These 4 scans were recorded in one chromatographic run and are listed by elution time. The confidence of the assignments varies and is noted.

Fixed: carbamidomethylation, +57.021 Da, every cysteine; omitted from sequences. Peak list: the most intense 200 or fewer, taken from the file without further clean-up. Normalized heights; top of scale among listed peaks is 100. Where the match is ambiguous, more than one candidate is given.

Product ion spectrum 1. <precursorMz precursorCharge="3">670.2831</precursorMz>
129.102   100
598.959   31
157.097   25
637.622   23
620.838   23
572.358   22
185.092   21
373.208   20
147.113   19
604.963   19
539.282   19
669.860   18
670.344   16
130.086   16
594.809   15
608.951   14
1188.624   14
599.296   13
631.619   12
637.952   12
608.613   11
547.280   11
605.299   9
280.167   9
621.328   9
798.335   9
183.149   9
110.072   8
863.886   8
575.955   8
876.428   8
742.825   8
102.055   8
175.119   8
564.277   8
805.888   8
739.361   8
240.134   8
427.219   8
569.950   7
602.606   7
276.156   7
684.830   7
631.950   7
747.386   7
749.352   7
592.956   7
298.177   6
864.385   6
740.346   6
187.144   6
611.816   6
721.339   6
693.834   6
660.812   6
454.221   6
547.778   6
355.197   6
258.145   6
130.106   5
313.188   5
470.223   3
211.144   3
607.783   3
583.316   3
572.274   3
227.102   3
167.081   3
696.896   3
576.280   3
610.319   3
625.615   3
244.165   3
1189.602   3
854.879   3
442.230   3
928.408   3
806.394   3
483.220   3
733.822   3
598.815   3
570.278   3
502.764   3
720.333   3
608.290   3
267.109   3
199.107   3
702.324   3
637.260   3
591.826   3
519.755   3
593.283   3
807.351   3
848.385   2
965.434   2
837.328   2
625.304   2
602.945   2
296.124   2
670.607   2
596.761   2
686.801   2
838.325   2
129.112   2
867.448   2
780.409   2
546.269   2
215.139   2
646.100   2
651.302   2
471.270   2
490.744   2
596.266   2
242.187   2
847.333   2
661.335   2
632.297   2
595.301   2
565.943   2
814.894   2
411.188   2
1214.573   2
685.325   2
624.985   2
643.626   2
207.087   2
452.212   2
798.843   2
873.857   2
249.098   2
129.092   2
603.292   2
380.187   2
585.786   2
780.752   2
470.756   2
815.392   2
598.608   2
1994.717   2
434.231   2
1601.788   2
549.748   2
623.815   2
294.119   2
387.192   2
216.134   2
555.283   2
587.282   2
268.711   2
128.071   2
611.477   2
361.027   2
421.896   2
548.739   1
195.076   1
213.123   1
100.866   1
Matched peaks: 147.113 y1+ +K, 276.156 y2+ +E, 373.208 y3+ +P, 637.260 y5+ +PS[+79.9663], 965.434 y8+ +KEA, 483.220 y8++, 596.266 y10++ +PE, 185.092 b2+ +SP, 298.177 b3+ +L, 427.219 b4+ +E, 564.277 b5+ +H, 686.801 b12++, 129.102 y1-H2O+, 130.086 y1-NH3+, 258.145 y2-H2O+, 355.197 y3-H2O+, 442.230 y4-H3PO4+, 539.282 y5-H3PO4+, 610.319 y6-H3PO4+, 739.361 y7-H3PO4+, 867.448 y8-H3PO4+, 434.231 y8-H3PO4++, 547.280 y10-H3PO4++, 742.825 y13-H3PO4++, 807.351 y14-H3PO4++, 847.333 y14-H2O++, 863.886 y15-H3PO4++, 167.081 b2-H2O+, 280.167 b3-H2O+, 546.269 b5-H2O+, 720.333 b7-H3PO4+, 157.097 a2+, 637.622 precursor-H3PO4+++, 102.055 immonium E, 110.072 immonium H, 130.106 y1-H2O+ iso1, 547.778 y10-H3PO4++ iso1, 637.952 precursor-H3PO4+++ iso1, 864.385 y15-H3PO4++ iso1
Possible sequences:
1) SPLEHSS[+79.9663]PEKEAPS[+79.9663]PEK [0.85]
2) SPLEHS[+79.9663]SPEKEAPS[+79.9663]PEK [0.15]
Bonds covered: 10 of 16; Organism: Homo sapiens; Measured neutral mass: 2007.827 Da; Order taken from the database: S1-P2, S6-S7, P8-E9, K10-A12, P13-S14

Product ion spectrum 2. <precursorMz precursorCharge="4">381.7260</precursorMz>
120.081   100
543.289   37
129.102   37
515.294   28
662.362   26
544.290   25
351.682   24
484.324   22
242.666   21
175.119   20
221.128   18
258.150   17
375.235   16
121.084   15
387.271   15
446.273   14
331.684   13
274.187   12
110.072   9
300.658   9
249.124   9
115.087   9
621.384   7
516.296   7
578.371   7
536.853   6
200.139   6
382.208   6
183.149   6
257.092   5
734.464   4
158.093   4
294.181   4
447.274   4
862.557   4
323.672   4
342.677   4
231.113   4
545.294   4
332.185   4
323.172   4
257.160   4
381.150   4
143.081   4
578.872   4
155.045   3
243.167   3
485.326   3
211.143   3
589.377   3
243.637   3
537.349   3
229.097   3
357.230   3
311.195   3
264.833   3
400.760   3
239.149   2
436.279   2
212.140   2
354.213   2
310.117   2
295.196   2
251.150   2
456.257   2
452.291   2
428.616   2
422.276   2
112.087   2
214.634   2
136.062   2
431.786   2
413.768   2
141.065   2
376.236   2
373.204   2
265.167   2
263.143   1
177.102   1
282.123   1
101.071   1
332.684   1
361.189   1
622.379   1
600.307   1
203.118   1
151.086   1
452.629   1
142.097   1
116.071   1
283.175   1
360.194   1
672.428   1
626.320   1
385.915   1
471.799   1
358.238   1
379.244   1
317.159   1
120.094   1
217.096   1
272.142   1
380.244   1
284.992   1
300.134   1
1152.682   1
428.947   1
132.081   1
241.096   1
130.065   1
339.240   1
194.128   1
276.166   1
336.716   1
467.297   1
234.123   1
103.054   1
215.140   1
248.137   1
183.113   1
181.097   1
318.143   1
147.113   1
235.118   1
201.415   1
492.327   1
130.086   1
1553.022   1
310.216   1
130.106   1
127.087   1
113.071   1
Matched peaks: 175.119 y1+ +R, 274.187 y2+ +V, 387.271 y3+ +L, 484.324 y4+ +P, 242.666 y4++, 621.384 y5+ +H, 311.195 y5++, 734.464 y6+ +I, 862.557 y7+ +K, 431.786 y7++, 536.853 y9++ +PL, 358.238 y9+++, 143.081 b2+ +AA, 158.093 y1-NH3+, 257.160 y2-NH3+, 467.297 y4-NH3+, 578.371 y10-H3PO4++, 127.087 b3-H2O++, 354.213 b4-H3PO4+, 471.799 b9-H3PO4++, 115.087 a2+, 357.230 precursor-H3PO4++++, 339.240 int(PLK), 379.244 int(KIH), 381.150 int(AKT[+79.9663]), 447.274 int(HPLV), 492.327 int(LKIH), 110.072 immonium H, 112.087 immonium R-NH3, 243.167 y4++ iso1, 485.326 y4+ iso1, 578.872 y10-H3PO4++ iso1
Possible sequences:
1) AAKT[+79.9663]PLKIHPLVR [0.99]
Bonds covered: 9 of 12; Organism: Homo sapiens; Measured neutral mass: 1522.875 Da; Order taken from the database: K3-T4, P5-L6

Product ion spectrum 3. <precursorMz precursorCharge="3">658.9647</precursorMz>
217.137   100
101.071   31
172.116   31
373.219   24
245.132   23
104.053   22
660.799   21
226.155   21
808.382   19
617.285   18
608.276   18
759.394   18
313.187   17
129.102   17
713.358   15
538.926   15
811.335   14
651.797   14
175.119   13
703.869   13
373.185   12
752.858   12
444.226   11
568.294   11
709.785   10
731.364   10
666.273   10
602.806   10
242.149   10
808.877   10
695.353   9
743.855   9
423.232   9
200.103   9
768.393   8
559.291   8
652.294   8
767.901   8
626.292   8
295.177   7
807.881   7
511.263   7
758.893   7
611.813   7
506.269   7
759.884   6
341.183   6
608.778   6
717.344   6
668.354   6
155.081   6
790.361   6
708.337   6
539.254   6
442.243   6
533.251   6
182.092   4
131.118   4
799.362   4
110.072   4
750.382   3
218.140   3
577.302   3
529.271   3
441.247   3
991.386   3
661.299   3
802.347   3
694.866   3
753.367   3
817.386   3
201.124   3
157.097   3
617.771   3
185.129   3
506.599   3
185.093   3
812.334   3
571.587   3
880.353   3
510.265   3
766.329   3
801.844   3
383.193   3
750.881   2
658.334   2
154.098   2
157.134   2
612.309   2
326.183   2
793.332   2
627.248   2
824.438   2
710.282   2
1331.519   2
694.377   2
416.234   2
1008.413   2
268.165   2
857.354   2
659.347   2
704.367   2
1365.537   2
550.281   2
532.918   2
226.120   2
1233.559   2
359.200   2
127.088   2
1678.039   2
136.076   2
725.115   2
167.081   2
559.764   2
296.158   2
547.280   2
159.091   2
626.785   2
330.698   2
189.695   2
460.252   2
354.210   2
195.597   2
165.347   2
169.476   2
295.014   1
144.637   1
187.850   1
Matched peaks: 175.119 y1+ +R, 373.219 y3+ +PT, 627.248 y5+ +SS[+79.9663], 811.335 y7+ +PS, 1331.519 y11+, 666.273 y11++, 709.785 y12++ +S, 766.329 y13++ +I, 245.132 b2+ +ML, 373.185 b3+ +Q, 444.226 b4+ +A, 801.844 b14++, 442.243 y4-H3PO4+, 529.271 y5-H3PO4+, 713.358 y7-H3PO4+, 793.332 y7-H2O+, 880.353 y8-H3PO4+, 1008.413 y9-H3PO4+, 1233.559 y11-H3PO4+, 617.285 y11-H3PO4++, 660.799 y12-H3PO4++, 717.344 y13-H3PO4++, 857.354 y15-NH3++, 217.137 a2+, 416.234 a4+, 157.097 int(SP-CO), 157.134 int(AI-CO), 167.081 int(SP-H2O), 185.093 int(SP), 185.129 int(AI), 200.103 int(QA), 201.124 int(IS), 226.155 int(PK), 242.149 int(LQ), 313.187 int(LQA), 354.210 int(PKQ), 441.247 int(SPKQ), 101.071 immonium Q, 104.053 immonium M, 218.140 a2+ iso1, 661.299 y12-H3PO4++ iso1, 710.282 y12++ iso1, 802.347 b14++ iso1, 812.334 y7+ iso1
Possible sequences:
1) MLQAISPKQS[+79.9663]PSSS[+79.9663]PTR [0.95]
Bonds covered: 9 of 16; Organism: Homo sapiens; Measured neutral mass: 1973.872 Da; Order taken from the database: M1-L2, P7-S10, P11-S12, S13-S14, P15-T16

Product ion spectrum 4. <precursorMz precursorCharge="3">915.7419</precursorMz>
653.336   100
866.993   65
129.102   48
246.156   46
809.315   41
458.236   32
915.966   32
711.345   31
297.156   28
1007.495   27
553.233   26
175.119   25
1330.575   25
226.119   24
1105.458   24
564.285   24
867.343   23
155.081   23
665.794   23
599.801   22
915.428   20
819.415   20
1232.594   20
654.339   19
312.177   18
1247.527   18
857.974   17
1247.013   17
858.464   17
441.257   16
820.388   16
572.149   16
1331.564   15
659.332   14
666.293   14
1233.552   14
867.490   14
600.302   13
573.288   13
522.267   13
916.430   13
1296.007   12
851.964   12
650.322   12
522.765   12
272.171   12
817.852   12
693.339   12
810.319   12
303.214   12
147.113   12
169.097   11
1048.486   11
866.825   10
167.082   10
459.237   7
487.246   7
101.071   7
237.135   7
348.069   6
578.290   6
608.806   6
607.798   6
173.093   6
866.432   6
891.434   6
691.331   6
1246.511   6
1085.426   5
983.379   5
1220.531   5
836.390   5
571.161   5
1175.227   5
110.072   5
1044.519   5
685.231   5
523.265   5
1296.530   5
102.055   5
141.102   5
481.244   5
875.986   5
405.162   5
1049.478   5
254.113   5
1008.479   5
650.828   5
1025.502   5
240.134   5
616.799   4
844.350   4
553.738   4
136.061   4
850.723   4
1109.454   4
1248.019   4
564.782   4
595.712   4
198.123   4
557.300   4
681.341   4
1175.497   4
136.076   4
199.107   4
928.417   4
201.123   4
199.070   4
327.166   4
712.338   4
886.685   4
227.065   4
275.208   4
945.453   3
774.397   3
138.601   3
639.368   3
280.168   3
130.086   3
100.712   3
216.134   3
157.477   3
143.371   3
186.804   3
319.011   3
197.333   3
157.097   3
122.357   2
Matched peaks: 175.119 y1+ +R, 246.156 y2+ +A, 458.236 y4+ +PD, 809.315 y7+ +PSS[+79.9663], 405.162 y7++, 1105.458 y10+ +PAQ, 553.233 y10++, 1330.575 y13+ +PGA, 665.794 y13++, 441.257 b5+, 653.336 b7+ +PD, 327.166 b7++, 711.345 y7-H3PO4+, 1007.495 y10-H3PO4+, 1232.594 y13-H3PO4+, 616.799 y13-H3PO4++, 819.415 b9-H3PO4+, 487.246 b11-H3PO4++, 1044.519 b12-H3PO4+, 573.288 b13-H3PO4++, 608.806 b14-H3PO4++, 659.332 b15-H3PO4++, 1008.479 b22-H2O++, 141.102 int(AP-CO), 155.081 int(PG), 169.097 int(AP), 173.093 int(AT), 198.123 int(QP-CO), 199.107 int(TP), 226.119 int(QP), 240.134 int(APA), 297.156 int(PAQ), 522.267 int(PGAPAQ), 101.071 immonium Q, 459.237 y4+ iso1, 553.738 y10++ iso1, 654.339 b7+ iso1, 666.293 y13++ iso1, 810.319 y7+ iso1
Possible sequences:
1) VRGGAPDPS[+79.9663]PGATATPGAPAQPSS[+79.9663]PDAR [0.75]
2) VRGGAPDPS[+79.9663]PGATATPGAPAQPS[+79.9663]SPDAR [0.15]
Organism: Homo sapiens; Measured neutral mass: 2744.204 Da

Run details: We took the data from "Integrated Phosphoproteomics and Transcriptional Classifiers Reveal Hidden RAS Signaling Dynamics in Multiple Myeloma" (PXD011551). The material is from Homo sapiens. Phosphoproteomics of human multiple myeloma cell lines to study RAS-related signaling. Here two lines, MM.1S and AMO-1, are profiled in three biological replicates each, label-free. Cells lysed in guanidine HCl, trypsin digested, desalted on C18, phosphopeptides enriched by Fe3+-IMAC; nanoLC 3.5 h gradient on C18, Q Exactive Plus, data-dependent HCD, label-free. The sample: health: multiple myeloma; strain: MM.1S; extract: phosphopeptide enrichment (Fe3+-IMAC). Proteolysis: trypsin. Recorded with HCD fragmentation (instrument: Q Exactive Plus).